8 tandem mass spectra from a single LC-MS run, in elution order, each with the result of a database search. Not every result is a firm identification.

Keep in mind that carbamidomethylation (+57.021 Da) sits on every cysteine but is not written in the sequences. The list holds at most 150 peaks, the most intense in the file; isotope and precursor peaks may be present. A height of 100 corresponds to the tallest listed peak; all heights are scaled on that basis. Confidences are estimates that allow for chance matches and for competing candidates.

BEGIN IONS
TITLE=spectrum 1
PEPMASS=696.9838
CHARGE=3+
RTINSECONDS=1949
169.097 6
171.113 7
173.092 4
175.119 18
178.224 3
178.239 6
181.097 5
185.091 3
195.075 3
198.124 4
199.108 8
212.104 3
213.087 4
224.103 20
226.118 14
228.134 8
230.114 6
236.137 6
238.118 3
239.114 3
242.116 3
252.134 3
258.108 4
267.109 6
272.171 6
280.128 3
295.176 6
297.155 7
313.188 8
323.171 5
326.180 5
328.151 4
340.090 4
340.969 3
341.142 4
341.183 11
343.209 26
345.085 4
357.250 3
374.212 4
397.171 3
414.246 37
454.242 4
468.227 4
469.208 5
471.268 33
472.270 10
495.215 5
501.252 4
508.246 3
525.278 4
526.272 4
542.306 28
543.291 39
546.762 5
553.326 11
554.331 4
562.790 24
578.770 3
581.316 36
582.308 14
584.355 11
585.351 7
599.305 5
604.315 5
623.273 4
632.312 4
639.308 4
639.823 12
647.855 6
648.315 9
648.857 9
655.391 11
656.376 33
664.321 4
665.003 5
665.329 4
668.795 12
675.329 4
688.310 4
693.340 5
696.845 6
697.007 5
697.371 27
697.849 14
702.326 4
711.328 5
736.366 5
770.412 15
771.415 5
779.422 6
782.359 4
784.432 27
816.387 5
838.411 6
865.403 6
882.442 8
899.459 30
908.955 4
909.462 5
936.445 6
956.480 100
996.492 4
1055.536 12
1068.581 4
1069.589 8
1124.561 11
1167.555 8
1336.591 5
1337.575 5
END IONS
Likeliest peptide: RHSSLPTES(ph)DEDIAPAQR 0.85; or RHSSLPT(ph)ESDEDIAPAQR 0.10
What each peak is under the best match: {"175.119": "y(1)", "374.212": "y(3)", "471.268": "y(4)", "236.137": "y(4)++", "542.306": "y(5)", "655.391": "y(6)", "770.412": "y(7)", "899.459": "y(8)", "468.227": "b(4)", "581.316": "b(5)", "779.422": "b(7)", "454.242": "y(4)-NH3", "525.278": "y(5)-NH3", "882.442": "y(8)-NH3", "546.762": "b(10)-H3PO4++", "1336.591": "b(12)-H3PO4", "668.795": "b(12)-H3PO4++", "664.321": "p-H3PO4+++", "297.155": "int PAQ", "328.151": "int PTE", "472.270": "y(4) M+1", "771.415": "y(7) M+1"}

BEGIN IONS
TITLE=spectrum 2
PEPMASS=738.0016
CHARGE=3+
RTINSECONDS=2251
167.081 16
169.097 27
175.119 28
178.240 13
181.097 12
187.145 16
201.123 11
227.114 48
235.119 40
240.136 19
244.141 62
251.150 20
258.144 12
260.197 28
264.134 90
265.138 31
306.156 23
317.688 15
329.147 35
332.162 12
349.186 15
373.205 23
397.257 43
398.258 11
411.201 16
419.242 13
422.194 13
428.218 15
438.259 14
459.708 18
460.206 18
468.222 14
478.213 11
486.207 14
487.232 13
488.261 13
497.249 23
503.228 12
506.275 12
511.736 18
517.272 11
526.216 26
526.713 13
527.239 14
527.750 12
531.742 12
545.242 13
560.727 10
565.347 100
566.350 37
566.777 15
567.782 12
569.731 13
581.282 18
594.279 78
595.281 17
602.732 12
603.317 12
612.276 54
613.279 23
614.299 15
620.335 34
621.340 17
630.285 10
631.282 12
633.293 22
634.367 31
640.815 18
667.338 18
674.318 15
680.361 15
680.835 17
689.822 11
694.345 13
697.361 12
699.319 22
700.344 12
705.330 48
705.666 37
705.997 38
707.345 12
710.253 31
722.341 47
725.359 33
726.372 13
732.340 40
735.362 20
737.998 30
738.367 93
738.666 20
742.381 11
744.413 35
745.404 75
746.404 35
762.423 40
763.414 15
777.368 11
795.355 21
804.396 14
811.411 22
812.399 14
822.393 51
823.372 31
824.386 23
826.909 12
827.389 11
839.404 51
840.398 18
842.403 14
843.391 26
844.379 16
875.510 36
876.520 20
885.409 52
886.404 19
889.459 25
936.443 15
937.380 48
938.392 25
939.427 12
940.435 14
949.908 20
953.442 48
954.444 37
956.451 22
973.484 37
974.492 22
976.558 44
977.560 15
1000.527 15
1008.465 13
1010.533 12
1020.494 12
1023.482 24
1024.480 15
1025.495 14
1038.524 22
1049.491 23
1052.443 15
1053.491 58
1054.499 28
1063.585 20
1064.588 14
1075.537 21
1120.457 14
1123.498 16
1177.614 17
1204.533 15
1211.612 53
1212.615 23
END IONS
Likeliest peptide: SRPSS(ph)DLNNSTLQS(ph)PAHLK 0.75; or SRPS(ph)SDLNNSTLQS(ph)PAHLK 0.25
What each peak is under the best match: {"260.197": "y(2)", "397.257": "y(3)", "565.347": "y(5)", "732.340": "y(6)", "973.484": "y(8)", "581.282": "y(10)++", "244.141": "b(2)", "710.253": "b(6)", "937.380": "b(8)", "526.216": "b(9)++", "569.731": "b(10)++", "634.367": "y(6)-H3PO4", "317.688": "y(6)-H3PO4++", "762.423": "y(7)-H3PO4", "422.194": "y(7)-NH3++", "875.510": "y(8)-H3PO4", "438.259": "y(8)-H3PO4++", "976.558": "y(9)-H3PO4", "1063.585": "y(10)-H3PO4", "227.114": "b(2)-NH3", "411.201": "b(4)-NH3", "497.249": "b(5)-H3PO4", "612.276": "b(6)-H3PO4", "725.359": "b(7)-H3PO4", "839.404": "b(8)-H3PO4", "953.442": "b(9)-H3PO4", "560.727": "b(10)-H2O++", "737.998": "p+++", "169.097": "int PA", "251.150": "int HL", "306.156": "int PAH", "419.242": "int PAHL", "398.258": "y(3) M+1", "526.713": "b(9)++ M+1", "566.350": "y(5) M+1", "613.279": "b(6)-H3PO4 M+1", "876.520": "y(8)-H3PO4 M+1", "938.392": "b(8) M+1", "954.444": "b(9)-H3PO4 M+1", "974.492": "y(8) M+1", "977.560": "y(9)-H3PO4 M+1", "1064.588": "y(10)-H3PO4 M+1"}

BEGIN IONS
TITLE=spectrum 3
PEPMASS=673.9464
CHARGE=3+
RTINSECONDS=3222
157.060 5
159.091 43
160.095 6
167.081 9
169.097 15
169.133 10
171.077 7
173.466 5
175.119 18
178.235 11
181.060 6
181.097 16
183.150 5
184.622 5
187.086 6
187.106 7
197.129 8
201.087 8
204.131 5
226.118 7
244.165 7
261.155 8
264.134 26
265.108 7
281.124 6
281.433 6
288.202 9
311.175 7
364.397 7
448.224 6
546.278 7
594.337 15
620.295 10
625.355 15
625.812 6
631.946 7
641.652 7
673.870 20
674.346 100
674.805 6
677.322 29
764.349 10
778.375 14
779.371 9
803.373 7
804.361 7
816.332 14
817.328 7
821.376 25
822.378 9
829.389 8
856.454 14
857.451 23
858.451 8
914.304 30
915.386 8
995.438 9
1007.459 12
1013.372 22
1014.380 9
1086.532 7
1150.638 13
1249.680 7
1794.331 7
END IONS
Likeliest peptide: RSSDS(ph)WDVWGSGSASNNK 0.45; or RSS(ph)DSWDVWGSGSASNNK 0.25; or RS(ph)SDSWDVWGSGSASNNK 0.20
What each peak is under the best match: {"261.155": "y(2)", "620.295": "y(6)", "677.322": "y(7)", "764.349": "y(8)", "821.376": "y(9)", "1007.459": "y(10)", "914.304": "b(7)", "1013.372": "b(8)", "803.373": "y(9)-H2O", "816.332": "b(7)-H3PO4", "915.386": "b(8)-H3PO4", "159.091": "Imm-W", "160.095": "Imm-W M+1", "822.378": "y(9) M+1", "1014.380": "b(8) M+1"}

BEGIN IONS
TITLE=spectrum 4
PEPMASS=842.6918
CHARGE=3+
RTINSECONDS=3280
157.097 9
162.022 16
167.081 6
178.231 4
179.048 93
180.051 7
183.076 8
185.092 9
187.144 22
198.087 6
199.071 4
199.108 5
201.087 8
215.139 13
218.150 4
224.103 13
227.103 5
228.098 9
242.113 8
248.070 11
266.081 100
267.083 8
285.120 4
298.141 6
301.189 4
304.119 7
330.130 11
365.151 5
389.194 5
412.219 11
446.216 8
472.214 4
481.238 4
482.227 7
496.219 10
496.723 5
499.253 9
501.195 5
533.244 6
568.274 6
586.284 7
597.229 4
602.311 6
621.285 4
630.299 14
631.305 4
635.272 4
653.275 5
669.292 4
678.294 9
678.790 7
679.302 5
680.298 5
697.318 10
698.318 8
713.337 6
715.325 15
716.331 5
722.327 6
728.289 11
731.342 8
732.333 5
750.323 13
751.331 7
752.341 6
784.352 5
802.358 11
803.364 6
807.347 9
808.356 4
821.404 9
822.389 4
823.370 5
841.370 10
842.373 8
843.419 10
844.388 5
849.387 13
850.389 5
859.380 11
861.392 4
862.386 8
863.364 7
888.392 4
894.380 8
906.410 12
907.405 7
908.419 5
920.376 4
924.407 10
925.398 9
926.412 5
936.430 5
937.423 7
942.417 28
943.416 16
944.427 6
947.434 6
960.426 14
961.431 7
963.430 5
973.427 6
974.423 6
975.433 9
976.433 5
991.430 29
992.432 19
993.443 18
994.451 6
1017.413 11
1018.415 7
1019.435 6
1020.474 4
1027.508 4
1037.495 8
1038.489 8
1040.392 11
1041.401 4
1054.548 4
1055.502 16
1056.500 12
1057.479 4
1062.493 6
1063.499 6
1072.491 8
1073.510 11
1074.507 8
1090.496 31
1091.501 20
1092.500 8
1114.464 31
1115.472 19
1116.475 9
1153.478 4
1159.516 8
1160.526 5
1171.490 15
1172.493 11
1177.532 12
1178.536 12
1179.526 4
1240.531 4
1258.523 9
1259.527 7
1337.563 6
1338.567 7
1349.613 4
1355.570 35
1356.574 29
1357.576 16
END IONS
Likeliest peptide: TLS(ph)QSSESGTLPSGPPGHTMEVSC 0.65; or TLSQS(ph)SESGTLPSGPPGHTMEVSC 0.25
What each peak is under the best match: {"179.048": "y(1)", "266.081": "y(2)", "365.151": "y(3)", "1017.413": "y(9)", "1114.464": "y(10)", "1258.523": "y(12)", "678.294": "y(13)++", "215.139": "b(2)", "597.229": "b(5)", "1171.490": "b(11)", "1355.570": "b(13)", "248.070": "y(2)-H2O", "669.292": "y(13)-H2O++", "412.219": "b(4)-H3PO4", "499.253": "b(5)-H3PO4", "586.284": "b(6)-H3PO4", "715.325": "b(7)-H3PO4", "802.358": "b(8)-H3PO4", "859.380": "b(9)-H3PO4", "960.426": "b(10)-H3PO4", "1040.392": "b(10)-H2O", "1073.510": "b(11)-H3PO4", "1153.478": "b(11)-H2O", "1337.563": "b(13)-H2O", "1338.567": "b(13)-NH3", "942.417": "b(19)-H2O++", "187.144": "a(2)", "157.097": "int PS-CO", "167.081": "int PS-H2O", "185.092": "int PS", "224.103": "int PSG-H2O", "242.113": "int PSG", "389.194": "int PPGH", "621.285": "int PPGHTM", "653.275": "int PGHTME", "180.051": "y(1) M+1", "267.083": "y(2) M+1", "678.790": "y(13)++ M+1", "716.331": "b(7)-H3PO4 M+1", "803.364": "b(8)-H3PO4 M+1", "961.431": "b(10)-H3PO4 M+1", "1018.415": "y(9) M+1", "1041.401": "b(10)-H2O M+1", "1074.507": "b(11)-H3PO4 M+1", "1115.472": "y(10) M+1", "1116.475": "y(10) M+2", "1172.493": "b(11) M+1", "1259.527": "y(12) M+1", "1356.574": "b(13) M+1", "1357.576": "b(13) M+2"}

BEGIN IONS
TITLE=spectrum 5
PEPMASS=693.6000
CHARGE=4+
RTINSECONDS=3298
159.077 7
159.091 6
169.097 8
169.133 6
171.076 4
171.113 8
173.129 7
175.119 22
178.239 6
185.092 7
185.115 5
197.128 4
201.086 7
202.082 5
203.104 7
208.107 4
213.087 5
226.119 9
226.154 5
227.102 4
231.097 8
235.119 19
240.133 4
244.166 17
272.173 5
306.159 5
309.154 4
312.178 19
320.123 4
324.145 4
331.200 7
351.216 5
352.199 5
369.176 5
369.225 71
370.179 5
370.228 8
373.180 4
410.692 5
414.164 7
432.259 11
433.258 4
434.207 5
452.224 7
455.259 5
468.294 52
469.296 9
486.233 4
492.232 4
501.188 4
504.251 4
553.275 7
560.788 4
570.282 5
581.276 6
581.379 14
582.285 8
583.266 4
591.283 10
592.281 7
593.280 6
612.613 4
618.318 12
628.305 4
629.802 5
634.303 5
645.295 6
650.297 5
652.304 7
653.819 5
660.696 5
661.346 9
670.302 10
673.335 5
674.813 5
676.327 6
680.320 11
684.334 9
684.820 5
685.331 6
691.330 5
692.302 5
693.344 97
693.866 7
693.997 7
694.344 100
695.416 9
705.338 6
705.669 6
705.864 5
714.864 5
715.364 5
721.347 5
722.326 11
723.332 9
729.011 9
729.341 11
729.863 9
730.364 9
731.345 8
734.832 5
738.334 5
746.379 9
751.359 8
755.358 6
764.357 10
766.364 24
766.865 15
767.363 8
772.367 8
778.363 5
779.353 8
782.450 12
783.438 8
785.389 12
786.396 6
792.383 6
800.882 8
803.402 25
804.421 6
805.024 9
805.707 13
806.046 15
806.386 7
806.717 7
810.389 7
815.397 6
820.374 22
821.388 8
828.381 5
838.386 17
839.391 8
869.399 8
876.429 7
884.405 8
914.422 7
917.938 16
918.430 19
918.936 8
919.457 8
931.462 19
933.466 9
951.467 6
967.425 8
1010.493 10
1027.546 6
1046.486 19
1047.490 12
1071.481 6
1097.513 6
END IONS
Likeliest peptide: AVSS(ph)PPTSPRPGSAATISSSASNIVPPR 0.40; or AVSSPPTS(ph)PRPGSAATISSSASNIVPPR 0.20; or AVS(ph)SPPTSPRPGSAATISSSASNIVPPR 0.10; or AVSSPPTSPRPGS(ph)AATISSSASNIVPPR 0.05
What each peak is under the best match: {"175.119": "y(1)", "272.173": "y(2)", "369.225": "y(3)", "185.115": "y(3)++", "468.294": "y(4)", "581.379": "y(5)", "695.416": "y(6)", "782.450": "y(7)", "1027.546": "y(10)", "171.113": "b(2)", "722.326": "b(15)++", "351.216": "y(3)-H2O", "352.199": "y(3)-NH3", "240.133": "b(3)-H2O", "673.335": "b(15)-H3PO4++", "764.357": "b(16)-NH3++", "370.228": "y(3) M+1", "469.296": "y(4) M+1"}

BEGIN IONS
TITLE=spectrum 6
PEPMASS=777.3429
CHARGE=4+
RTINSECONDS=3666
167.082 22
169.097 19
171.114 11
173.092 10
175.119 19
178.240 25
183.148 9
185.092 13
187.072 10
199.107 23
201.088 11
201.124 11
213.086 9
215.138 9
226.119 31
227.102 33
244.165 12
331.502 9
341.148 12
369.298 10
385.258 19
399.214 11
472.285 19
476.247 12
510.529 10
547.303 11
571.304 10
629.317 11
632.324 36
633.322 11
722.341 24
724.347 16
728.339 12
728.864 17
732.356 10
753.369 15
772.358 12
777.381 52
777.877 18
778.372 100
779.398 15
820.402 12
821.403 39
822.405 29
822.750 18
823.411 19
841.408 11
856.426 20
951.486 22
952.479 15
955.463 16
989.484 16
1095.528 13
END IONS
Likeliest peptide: KYSDVEVPAS(ph)VTGHSFASDGDSGTCSPLR 0.25; or KYSDVEVPASVTGHSFASDGDS(ph)GTCSPLR 0.20; or KYSDVEVPASVTGHSFAS(ph)DGDSGTCSPLR 0.15; or KYSDVEVPASVTGHS(ph)FASDGDSGTCSPLR 0.15
What each peak is under the best match: {"175.119": "y(1)", "385.258": "y(3)", "472.285": "y(4)", "632.324": "y(5)", "722.341": "b(6)", "821.403": "b(7)", "989.484": "b(9)", "633.322": "y(5) M+1", "822.405": "b(7) M+1", "823.411": "b(7) M+2"}

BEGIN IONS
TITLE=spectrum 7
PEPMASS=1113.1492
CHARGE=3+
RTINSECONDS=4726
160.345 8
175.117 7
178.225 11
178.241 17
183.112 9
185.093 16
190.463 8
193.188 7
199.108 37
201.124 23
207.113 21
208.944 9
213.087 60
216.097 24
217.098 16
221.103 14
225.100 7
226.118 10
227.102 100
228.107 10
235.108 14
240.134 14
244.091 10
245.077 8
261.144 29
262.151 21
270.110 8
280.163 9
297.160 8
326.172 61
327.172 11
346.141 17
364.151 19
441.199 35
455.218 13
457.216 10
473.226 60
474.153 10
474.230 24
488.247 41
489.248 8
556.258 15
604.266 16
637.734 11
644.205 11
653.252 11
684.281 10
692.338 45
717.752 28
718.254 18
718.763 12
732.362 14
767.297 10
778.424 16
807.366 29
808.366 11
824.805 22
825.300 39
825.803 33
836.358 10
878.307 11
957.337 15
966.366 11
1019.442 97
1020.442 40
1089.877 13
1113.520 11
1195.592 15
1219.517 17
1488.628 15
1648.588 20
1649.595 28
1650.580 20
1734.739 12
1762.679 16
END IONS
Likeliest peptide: SQLQALHIGMDS(ph)SSIGSGPGDAEPDDGFPESR 0.30; or SQLQALHIGMDSSS(ph)IGSGPGDAEPDDGFPESR 0.20; or SQLQALHIGMDSS(ph)SIGSGPGDAEPDDGFPESR 0.20; or SQLQALHIGMDSSSIGS(ph)GPGDAEPDDGFPESR 0.15
What each peak is under the best match: {"175.117": "y(1)", "262.151": "y(2)", "488.247": "y(4)", "692.338": "y(6)", "807.366": "y(7)", "1019.442": "y(9)", "1219.517": "y(11)", "1488.628": "y(14)", "216.097": "b(2)", "778.424": "b(7)", "836.358": "y(17)-H2O++", "244.091": "int GDA", "270.110": "int PGD", "489.248": "y(4) M+1", "808.366": "y(7) M+1", "1020.442": "y(9) M+1"}

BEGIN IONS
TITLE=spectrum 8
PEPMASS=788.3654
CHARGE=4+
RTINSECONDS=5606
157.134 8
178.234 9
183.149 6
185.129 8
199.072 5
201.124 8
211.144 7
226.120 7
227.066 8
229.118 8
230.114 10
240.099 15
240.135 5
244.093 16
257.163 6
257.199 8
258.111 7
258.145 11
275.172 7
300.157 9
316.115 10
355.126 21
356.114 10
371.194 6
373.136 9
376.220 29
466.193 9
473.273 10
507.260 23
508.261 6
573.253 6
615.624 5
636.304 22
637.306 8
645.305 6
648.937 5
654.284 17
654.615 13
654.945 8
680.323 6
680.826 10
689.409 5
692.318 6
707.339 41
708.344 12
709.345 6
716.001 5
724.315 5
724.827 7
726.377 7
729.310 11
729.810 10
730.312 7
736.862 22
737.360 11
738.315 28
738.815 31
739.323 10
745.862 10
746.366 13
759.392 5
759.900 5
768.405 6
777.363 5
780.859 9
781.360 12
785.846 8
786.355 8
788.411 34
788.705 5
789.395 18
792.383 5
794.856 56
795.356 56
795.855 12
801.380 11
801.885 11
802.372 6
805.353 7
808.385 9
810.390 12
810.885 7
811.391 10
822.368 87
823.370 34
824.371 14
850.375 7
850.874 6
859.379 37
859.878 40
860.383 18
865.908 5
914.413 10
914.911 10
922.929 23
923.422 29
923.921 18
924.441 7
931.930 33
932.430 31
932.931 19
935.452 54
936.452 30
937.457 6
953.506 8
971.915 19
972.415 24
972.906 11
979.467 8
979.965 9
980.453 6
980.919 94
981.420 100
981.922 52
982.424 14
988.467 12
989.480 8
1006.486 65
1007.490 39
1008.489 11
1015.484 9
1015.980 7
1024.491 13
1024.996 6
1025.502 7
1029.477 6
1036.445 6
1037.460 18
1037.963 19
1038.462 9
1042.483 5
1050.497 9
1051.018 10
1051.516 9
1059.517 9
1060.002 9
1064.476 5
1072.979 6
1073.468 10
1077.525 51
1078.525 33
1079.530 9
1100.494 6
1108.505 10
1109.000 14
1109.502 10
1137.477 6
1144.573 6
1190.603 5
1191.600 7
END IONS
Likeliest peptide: KKSEPSS(ph)PDHGSSAIEQDLAALDAEMTQK 0.60; or KKSEPS(ph)SPDHGSSAIEQDLAALDAEMTQK 0.25; or KKSEPSSPDHGS(ph)SAIEQDLAALDAEMTQK 0.10; or KKSEPSSPDHGSS(ph)AIEQDLAALDAEMTQK 0.05
What each peak is under the best match: {"275.172": "y(2)", "376.220": "y(3)", "507.260": "y(4)", "636.304": "y(5)", "707.339": "y(6)", "822.368": "y(7)", "935.452": "y(8)", "1006.486": "y(9)", "1077.525": "y(10)", "1190.603": "y(11)", "724.315": "y(27)++++", "257.199": "b(2)", "473.273": "b(4)", "1036.445": "b(9)", "738.315": "b(14)++", "794.856": "b(15)++", "859.379": "b(16)++", "573.253": "b(16)+++", "980.919": "b(18)++", "654.284": "b(18)+++", "1037.460": "b(19)++", "1072.979": "b(20)++", "1108.505": "b(21)++", "257.163": "y(2)-H2O", "258.145": "y(2)-NH3", "805.353": "y(7)-NH3", "988.467": "y(9)-H2O", "1059.517": "y(10)-H2O", "726.377": "b(7)-H3PO4", "729.310": "b(14)-H2O++", "745.862": "b(15)-H3PO4++", "785.846": "b(15)-H2O++", "810.390": "b(16)-H3PO4++", "850.375": "b(16)-H2O++", "914.413": "b(17)-H2O++", "931.930": "b(18)-H3PO4++", "971.915": "b(18)-H2O++", "1064.476": "b(20)-NH3++", "157.134": "int AI-CO", "185.129": "int AI", "201.124": "int DL-CO", "229.118": "int DL", "230.114": "int TQ", "240.099": "int EQ-H2O", "244.093": "int QD", "258.111": "int EQ", "300.157": "int DLA", "316.115": "int DAE", "355.126": "int EQD-H2O", "371.194": "int IEQ", "373.136": "int EQD", "508.261": "y(4) M+1", "637.306": "y(5) M+1", "654.615": "b(18)+++ M+1", "654.945": "b(18)+++ M+2", "708.344": "y(6) M+1", "709.345": "y(6) M+2", "729.810": "b(14)-H2O++ M+1", "730.312": "b(14)-H2O++ M+2", "738.815": "b(14)++ M+1", "739.323": "b(14)++ M+2", "746.366": "b(15)-H3PO4++ M+1", "795.356": "b(15)++ M+1", "795.855": "b(15)++ M+2", "810.885": "b(16)-H3PO4++ M+1", "811.391": "b(16)-H3PO4++ M+2", "823.370": "y(7) M+1", "824.371": "y(7) M+2", "850.874": "b(16)-H2O++ M+1", "859.878": "b(16)++ M+1", "860.383": "b(16)++ M+2", "914.911": "b(17)-H2O++ M+1", "932.430": "b(18)-H3PO4++ M+1", "932.931": "b(18)-H3PO4++ M+2", "936.452": "y(8) M+1", "937.457": "y(8) M+2", "972.415": "b(18)-H2O++ M+1", "981.420": "b(18)++ M+1", "981.922": "b(18)++ M+2", "982.424": "b(18)++ M+3", "1007.490": "y(9) M+1", "1008.489": "y(9) M+2", "1037.963": "b(19)++ M+1", "1038.462": "b(19)++ M+2", "1078.525": "y(10) M+1", "1079.530": "y(10) M+2", "1109.000": "b(21)++ M+1", "1109.502": "b(21)++ M+2", "1191.600": "y(11) M+1"}

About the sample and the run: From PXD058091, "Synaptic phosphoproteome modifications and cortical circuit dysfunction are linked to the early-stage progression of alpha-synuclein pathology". Species of origin: Mus musculus. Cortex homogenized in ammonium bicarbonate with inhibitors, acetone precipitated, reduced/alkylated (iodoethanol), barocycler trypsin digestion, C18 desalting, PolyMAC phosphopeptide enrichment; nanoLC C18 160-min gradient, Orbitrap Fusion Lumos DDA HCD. Recorded for this sample: strain: C57; material: sensorimotor cortex homogenate; treatment: monomeric alpha-synuclein (control); time: 3 months post-injection; extract: phosphopeptide enrichment (PolyMAC). Digestion was done with trypsin. Fragmentation was carried out by HCD, with Orbitrap Fusion Lumos as the instrument.